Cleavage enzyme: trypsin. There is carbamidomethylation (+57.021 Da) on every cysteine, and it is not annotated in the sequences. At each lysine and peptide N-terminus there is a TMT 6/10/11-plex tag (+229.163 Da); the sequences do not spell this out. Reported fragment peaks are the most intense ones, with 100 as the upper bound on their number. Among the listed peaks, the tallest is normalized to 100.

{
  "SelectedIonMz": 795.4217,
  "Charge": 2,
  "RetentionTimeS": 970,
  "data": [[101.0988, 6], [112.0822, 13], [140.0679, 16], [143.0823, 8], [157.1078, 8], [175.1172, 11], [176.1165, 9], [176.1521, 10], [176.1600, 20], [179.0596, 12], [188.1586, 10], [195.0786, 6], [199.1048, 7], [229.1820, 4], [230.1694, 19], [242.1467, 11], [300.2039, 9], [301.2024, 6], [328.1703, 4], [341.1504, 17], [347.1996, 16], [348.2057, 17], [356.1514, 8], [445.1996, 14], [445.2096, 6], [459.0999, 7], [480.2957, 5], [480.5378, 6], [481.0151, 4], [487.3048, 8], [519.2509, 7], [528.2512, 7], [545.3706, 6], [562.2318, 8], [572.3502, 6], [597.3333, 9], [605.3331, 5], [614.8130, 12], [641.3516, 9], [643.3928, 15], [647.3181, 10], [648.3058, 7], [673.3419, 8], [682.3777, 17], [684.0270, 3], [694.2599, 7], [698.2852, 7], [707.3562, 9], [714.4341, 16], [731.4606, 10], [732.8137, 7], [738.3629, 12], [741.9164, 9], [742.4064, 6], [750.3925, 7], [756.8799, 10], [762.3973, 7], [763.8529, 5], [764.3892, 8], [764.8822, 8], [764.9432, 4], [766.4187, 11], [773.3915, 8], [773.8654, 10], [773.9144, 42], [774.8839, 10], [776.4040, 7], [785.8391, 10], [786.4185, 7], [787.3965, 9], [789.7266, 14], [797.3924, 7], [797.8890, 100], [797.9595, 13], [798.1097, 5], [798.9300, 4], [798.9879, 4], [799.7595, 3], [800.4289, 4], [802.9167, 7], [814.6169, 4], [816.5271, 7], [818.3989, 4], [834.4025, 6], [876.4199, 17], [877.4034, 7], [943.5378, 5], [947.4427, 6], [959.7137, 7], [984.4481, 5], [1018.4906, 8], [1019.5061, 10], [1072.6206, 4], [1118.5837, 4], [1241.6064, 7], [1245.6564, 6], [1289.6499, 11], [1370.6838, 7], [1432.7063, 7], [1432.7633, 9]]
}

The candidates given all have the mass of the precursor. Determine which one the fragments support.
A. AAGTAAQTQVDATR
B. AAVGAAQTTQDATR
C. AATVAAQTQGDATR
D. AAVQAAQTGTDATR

Answer: C
In terms of matched b and y ions, the counts are 4 for A, 4 for B, 13 for C and 4 for D.

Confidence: 0.99
Fragment assignments: 157.11 [y1-H2O], 175.12 [y1], 230.17 [intact tag], 301.20 [b1], 347.20 [y3], 445.20 [y4-NH3], 519.25 [y5], 572.35 [b4], 643.39 [b5], 647.32 [y6], 714.43 [b6], 786.42 [p-H2O++], 876.42 [y8], 943.54 [b8], 947.44 [y9], 1018.49 [y10], 1289.65 [y13]